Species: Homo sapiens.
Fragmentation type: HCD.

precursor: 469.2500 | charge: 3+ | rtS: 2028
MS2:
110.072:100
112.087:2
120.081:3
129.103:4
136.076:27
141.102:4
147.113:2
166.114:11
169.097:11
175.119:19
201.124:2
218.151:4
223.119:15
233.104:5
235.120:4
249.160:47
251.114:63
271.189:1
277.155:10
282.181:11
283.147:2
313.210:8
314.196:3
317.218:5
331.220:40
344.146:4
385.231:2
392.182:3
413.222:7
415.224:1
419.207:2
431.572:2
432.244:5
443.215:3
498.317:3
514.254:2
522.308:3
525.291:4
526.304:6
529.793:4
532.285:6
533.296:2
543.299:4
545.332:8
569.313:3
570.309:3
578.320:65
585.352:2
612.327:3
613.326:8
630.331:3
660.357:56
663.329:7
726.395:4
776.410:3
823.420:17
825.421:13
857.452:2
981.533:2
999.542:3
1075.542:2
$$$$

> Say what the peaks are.
110.072 is imm. H; 112.087 is imm. R-NH3; 141.102 is internal PA-CO; 166.114 is y2^2; 169.097 is internal PA; 175.119 is y1; 201.124 is internal LS; 223.119 is a2; 233.104 is b2-H2O; 235.120 is internal HP; 251.114 is b2; 282.181 is internal PAL; 313.210 is y2-H2O; 314.196 is y2-NH3; 331.220 is y2; 413.222 is internal PALM; 419.207 is b4; 525.291 is y4-H2O; 526.304 is internal PALML; 529.793 is y9^2; 532.285 is b5; 543.299 is y4; 569.313 is y10-H2O^2; 578.320 is y10^2; 612.327 is y5-H2O; 630.331 is y5; 663.329 is b6; 726.395 is y6-NH3; 776.410 is b7

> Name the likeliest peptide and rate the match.
[Acetyl]-AHPALMLSPDRR
Reliability: 0.99
Could also be: -

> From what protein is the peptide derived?
E3 ubiquitin-protein ligase TRIM41 (TRIM41, Q8WV44), residues 440 to 451.

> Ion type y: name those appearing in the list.
y1, y2, y4, y5, y9 and y10.